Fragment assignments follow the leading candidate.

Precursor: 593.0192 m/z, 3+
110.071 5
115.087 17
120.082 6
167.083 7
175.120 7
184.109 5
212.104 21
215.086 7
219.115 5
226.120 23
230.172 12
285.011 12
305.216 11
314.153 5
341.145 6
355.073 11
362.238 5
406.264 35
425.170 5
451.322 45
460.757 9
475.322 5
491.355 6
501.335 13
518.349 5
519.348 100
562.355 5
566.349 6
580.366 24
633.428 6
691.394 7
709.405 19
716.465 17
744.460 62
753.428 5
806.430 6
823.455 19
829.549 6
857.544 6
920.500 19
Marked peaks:
- y(1) +K(+304.21), 451.322
- y(2) +E, 580.366
- y(3) +E, 709.405
- y(4) +N, 823.455
- y(5) +P, 920.500
- y(5)++, 460.757
- b(1) +(+304.21)-T, 406.264
- b(2) +L, 519.348
- b(4) +PQ, 744.460
- b(5) +L, 857.544
- y(2)-H2O, 562.355
- y(3)-H2O, 691.394
- y(4)-NH3, 806.430
- b(2)-H2O, 501.335
- a(2), 491.355
- a(4), 716.465
- a(5), 829.549
- internal PN-CO, 184.109
- internal PN, 212.104
- internal PQ, 226.120
- internal PNE, 341.145
- whole tag, 305.216
Matches:
#1 (+304.21)-TLPQLPNEEK(+304.21): very strong
Mods: a TMTpro tag on the N-terminus and a TMTpro tag on K10
Elemental formula: C67[13C]14H135N15[15N]4O24
Explained intensity: 78%
Source protein: Centrosomal protein of 170 kDa (Cep170, Q6A065)
Position in protein: 639-648
Protein's organism: Mus musculus
Precursor neutral mass: 1776.036 Da

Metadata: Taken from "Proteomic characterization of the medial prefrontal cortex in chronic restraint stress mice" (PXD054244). Organism(s): Mus musculus. Sample conditions: material: medial prefrontal cortex. Digestion protease: trypsin. MS used: Orbitrap Fusion Lumos.